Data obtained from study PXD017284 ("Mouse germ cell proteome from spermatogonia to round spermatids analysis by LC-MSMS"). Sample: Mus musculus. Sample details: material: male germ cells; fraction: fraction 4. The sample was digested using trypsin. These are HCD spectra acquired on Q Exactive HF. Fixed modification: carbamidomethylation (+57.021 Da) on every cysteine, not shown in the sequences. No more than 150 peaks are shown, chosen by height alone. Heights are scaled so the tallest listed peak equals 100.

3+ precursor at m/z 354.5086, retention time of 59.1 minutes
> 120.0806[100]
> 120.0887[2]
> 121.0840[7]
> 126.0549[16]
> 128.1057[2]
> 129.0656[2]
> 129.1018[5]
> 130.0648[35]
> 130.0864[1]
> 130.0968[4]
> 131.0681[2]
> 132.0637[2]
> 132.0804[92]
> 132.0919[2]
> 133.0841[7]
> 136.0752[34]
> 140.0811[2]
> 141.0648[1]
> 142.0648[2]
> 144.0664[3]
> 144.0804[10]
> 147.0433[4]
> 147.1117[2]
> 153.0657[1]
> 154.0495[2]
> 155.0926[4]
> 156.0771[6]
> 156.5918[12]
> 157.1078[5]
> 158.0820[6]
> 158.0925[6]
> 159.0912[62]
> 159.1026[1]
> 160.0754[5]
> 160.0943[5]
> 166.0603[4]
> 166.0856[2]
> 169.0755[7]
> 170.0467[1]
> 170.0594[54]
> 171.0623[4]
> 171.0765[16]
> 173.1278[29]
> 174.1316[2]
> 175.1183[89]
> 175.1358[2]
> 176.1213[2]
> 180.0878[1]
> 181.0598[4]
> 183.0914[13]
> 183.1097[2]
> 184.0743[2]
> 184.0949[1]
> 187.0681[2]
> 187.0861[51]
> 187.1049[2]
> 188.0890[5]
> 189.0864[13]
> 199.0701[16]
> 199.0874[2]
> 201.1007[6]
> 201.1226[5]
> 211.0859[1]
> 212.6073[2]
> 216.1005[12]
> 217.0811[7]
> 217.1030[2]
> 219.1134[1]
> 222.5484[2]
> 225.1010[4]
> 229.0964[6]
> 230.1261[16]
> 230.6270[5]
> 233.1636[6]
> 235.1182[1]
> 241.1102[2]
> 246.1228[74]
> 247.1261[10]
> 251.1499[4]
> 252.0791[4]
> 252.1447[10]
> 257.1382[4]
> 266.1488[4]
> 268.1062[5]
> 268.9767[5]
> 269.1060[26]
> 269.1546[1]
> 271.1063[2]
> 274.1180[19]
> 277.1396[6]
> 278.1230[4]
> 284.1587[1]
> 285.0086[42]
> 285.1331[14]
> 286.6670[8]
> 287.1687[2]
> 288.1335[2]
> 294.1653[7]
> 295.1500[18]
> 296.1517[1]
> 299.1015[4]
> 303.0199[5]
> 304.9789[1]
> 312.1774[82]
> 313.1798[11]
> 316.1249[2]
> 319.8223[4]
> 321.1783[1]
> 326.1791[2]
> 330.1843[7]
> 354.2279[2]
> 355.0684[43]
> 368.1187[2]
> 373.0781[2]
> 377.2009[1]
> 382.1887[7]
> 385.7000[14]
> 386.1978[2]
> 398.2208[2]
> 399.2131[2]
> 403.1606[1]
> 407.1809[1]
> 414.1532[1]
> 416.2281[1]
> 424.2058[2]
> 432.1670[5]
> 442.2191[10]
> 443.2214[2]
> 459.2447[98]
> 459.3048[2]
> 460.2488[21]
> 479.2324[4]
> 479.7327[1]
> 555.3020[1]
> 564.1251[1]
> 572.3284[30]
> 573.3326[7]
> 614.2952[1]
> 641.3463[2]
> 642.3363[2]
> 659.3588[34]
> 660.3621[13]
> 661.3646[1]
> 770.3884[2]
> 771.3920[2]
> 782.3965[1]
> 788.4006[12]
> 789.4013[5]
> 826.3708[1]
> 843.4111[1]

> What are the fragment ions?
- immonium F, 120.0806
- immonium F 13C, 121.0840
- y2 2+, 156.5918
- y1-H2O, 157.1078
- y1-NH3, 158.0925
- immonium W, 159.0912
- immonium W 13C, 160.0943
- int(SL-CO), 173.1278
- int(SL-CO) 13C, 174.1316
- y1, 175.1183
- y1 13C, 176.1213
- int(ES-CO), 189.0864
- int(ES-H2O), 199.0701
- int(SL), 201.1226
- int(ES), 217.0811
- y3 2+, 230.1261
- y3 2+ 13C, 230.6270
- a2, 246.1228
- a2 13C, 247.1261
- int(FH-CO), 257.1382
- b2, 274.1180
- int(FH), 285.1331
- y4 2+, 286.6670
- y4 2+ 13C, 287.1687
- y2-H2O, 294.1653
- y2-NH3, 295.1500
- y2-NH3 13C, 296.1517
- y2, 312.1774
- y2 13C, 313.1798
- y5-H2O 2+, 321.1783
- y5 2+, 330.1843
- y6-H2O 2+, 385.7000
- y6-H2O 2+ 13C, 386.1978
- b3, 403.1606
- y3-NH3, 442.2191
- y3-NH3 13C, 443.2214
- y3, 459.2447
- y3 13C, 460.2488
- y7-NH3 2+, 479.2324
- y7-NH3 2+ 13C, 479.7327
- y4-NH3, 555.3020
- y4, 572.3284
- y4 13C, 573.3326
- y5-H2O, 641.3463
- y5-NH3, 642.3363
- y5, 659.3588
- y5 13C, 660.3621
- y5 13C2, 661.3646
- y6-H2O, 770.3884
- y6-H2O 13C, 771.3920
- y6, 788.4006
- y6 13C, 789.4013

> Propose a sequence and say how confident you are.
SWESLFHR
ID confidence: near certain

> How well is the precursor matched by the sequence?
Error in ppm: -4.8 (calculated m/z 354.5103).

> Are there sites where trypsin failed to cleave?
Missed cleavages: none.

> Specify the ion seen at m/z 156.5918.
m/z 156.5918 is labelled y2 2+, which refers to the last 2 residues (HR), charge 2+.